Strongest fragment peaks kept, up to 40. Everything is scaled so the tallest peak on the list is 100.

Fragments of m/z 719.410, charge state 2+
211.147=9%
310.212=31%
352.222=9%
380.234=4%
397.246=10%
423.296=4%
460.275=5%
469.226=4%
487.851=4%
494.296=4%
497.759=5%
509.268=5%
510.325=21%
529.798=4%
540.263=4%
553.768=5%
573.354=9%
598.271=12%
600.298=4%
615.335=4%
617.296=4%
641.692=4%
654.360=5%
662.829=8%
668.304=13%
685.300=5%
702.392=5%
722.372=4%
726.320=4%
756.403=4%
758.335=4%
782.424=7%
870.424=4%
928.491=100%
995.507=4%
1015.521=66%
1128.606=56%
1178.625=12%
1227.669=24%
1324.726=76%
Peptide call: IPVLSPEELEAIK (prob. 99%)
Modifications: none; Molecular formula: C66H112N14O21; Taxon: Bos taurus
Peak annotations: 211.147: b2, 310.212: b3, 423.296: b4, 460.275: y4, 469.226: internal PEEL, 494.296: internal PVLSP, 510.325: b5, 573.354: y5, 598.271: internal PEELE, 654.360: y12-NH3++, 702.392: y6, 928.491: y8, 1015.521: y9, 1128.606: y10, 1178.625: b11, 1227.669: y11, 1324.726: y12

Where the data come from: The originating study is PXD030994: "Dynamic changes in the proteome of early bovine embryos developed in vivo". Material from Bos taurus was analysed. Sample details: strain: Holstein (donor dams); material: pooled embryos; setting: developed in vivo; time: blastocyst. Digestion was done with trypsin. The data come from timsTOF Pro.